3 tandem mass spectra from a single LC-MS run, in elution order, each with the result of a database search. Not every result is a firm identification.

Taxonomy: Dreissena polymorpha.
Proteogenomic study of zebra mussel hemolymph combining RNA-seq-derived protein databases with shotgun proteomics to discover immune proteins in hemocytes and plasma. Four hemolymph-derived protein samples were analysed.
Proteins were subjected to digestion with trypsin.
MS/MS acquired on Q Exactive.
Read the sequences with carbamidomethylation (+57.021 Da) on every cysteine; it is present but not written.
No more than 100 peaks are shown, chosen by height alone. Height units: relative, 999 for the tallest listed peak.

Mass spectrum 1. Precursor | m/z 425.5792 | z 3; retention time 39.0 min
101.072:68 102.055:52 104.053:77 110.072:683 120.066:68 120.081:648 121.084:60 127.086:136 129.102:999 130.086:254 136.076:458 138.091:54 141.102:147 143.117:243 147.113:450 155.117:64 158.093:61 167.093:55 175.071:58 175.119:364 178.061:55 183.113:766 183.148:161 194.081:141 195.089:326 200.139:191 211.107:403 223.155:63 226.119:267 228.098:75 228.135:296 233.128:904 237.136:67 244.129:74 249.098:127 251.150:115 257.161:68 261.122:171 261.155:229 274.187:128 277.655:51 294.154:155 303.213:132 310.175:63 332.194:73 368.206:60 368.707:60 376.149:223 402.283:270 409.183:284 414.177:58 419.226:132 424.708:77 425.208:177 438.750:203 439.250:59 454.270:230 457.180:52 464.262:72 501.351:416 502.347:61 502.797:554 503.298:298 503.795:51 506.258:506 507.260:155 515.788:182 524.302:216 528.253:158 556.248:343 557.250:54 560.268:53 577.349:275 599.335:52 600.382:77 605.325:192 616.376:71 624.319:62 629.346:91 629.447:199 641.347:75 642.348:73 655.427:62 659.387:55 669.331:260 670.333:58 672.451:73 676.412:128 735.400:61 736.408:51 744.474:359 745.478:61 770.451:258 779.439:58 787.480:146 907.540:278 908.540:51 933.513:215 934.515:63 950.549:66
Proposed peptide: LNPYDK[Carbamyl]VVRK
Confidence: 50%
Other contenders: [Carbamyl]-LNPYDKVVRK (confidence 25%)
These differ only in where the modification sits.
Annotation for the leading candidate: 129.102: y1-H2O, 130.086: y1-NH3, 136.076: imm. Y, 147.113: y1, 200.139: a2, 211.107: b2-NH3, 228.135: b2, 303.213: y2, 376.149: internal PYD, 402.283: y3, 501.351: y4, 515.788: y8-NH3^2+, 524.302: y8^2+, 655.427: y5-NH3, 672.451: y5, 770.451: y6-NH3, 787.480: y6, 933.513: y7-NH3, 934.515: y7-NH3 isotope, 950.549: y7

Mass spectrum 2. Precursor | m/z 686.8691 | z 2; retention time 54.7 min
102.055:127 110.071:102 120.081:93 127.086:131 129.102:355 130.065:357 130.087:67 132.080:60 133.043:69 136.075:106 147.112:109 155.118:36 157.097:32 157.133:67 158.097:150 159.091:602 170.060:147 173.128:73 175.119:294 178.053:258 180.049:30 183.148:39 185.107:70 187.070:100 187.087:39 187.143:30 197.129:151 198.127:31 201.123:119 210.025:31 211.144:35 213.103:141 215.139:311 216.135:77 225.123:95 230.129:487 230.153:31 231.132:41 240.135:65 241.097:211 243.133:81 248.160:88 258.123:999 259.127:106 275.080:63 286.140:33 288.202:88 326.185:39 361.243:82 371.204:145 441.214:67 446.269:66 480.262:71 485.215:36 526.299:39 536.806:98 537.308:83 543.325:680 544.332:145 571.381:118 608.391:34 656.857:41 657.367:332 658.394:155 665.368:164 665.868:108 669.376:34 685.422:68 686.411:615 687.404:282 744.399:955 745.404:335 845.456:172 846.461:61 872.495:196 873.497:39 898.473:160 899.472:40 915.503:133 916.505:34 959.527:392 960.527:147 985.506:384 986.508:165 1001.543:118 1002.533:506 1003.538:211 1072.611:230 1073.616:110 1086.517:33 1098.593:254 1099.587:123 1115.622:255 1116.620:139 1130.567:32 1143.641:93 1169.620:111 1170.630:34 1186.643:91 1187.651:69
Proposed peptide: WALSK[Carbamyl]SNPSALR
Confidence: 90%
Annotation: 159.091: imm. W, 173.128: internal LS-CO, 175.119: y1, 201.123: internal LS, 230.129: a2, 231.132: a2 isotope, 258.123: b2, 259.127: b2 isotope, 288.202: y2, 371.204: b3, 446.269: y4, 526.299: y5-NH3, 543.325: y5, 544.332: y5 isotope, 657.367: y6, 744.399: y7, 745.404: y7 isotope, 898.473: y8-NH3, 899.472: y8-NH3 isotope, 915.503: y8, 916.505: y8 isotope, 985.506: y9-NH3, 986.508: y9-NH3 isotope, 1002.533: y9, 1003.538: y9 isotope, 1098.593: y10-NH3, 1099.587: y10-NH3 isotope, 1115.622: y10, 1116.620: y10 isotope, 1169.620: y11-NH3, 1170.630: y11-NH3 isotope, 1186.643: y11, 1187.651: y11 isotope

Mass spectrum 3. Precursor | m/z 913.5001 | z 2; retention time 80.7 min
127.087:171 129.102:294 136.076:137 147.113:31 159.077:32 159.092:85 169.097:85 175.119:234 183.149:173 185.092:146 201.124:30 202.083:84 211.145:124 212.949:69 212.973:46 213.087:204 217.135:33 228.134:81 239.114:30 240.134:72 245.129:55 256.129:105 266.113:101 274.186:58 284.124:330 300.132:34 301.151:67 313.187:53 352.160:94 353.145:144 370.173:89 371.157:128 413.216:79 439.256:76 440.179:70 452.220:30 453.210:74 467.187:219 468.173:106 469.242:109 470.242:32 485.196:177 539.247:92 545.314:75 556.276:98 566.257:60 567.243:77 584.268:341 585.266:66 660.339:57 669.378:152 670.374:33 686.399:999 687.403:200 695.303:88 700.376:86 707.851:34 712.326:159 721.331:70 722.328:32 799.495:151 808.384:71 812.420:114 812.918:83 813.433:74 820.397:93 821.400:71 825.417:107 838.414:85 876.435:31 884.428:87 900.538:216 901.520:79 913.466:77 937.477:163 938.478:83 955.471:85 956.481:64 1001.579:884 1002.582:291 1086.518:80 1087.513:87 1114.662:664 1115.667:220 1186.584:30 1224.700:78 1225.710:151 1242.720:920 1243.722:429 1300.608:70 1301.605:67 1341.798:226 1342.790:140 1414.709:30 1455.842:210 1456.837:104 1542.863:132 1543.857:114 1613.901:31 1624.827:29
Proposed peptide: DPASNVQITTIPW[Oxidation]IVR
Confidence: 65%
Other contenders: DPASNVQITTIP[Oxidation]WIVR (confidence 10%)
These differ only in where the modification sits.
Annotation for the leading candidate: 159.077: internal AS, 159.092: imm. W, 169.097: internal PA, 175.119: y1, 183.149: internal IP-CO, 185.092: a2, 202.083: internal SN, 211.145: internal IP, 213.087: b2, 228.134: internal VQ, 256.129: a3, 266.113: b3-H2O, 274.186: y2, 284.124: b3, 300.132: internal PW[Oxidation], 301.151: internal SNV, 353.145: b4-H2O, 370.173: internal PASN, 371.157: b4, 413.216: internal IPW[Oxidation], 467.187: b5-H2O, 468.173: b5-NH3, 469.242: internal PASNV, 470.242: internal PASNV isotope, 485.196: b5, 556.276: a6, 566.257: b6-H2O, 567.243: b6-NH3, 584.268: b6, 585.266: b6 isotope, 669.378: y5-NH3, 686.399: y5, 687.403: y5 isotope, 695.303: b7-NH3, 712.326: b7, 808.384: b8-NH3, 825.417: b8, 900.538: y7, 1001.579: y8, 1002.582: y8 isotope, 1114.662: y9, 1115.667: y9 isotope, 1224.700: y10-H2O, 1242.720: y10, 1243.722: y10 isotope, 1341.798: y11, 1455.842: y12, 1456.837: y12 isotope, 1542.863: y13, 1543.857: y13 isotope, 1613.901: y14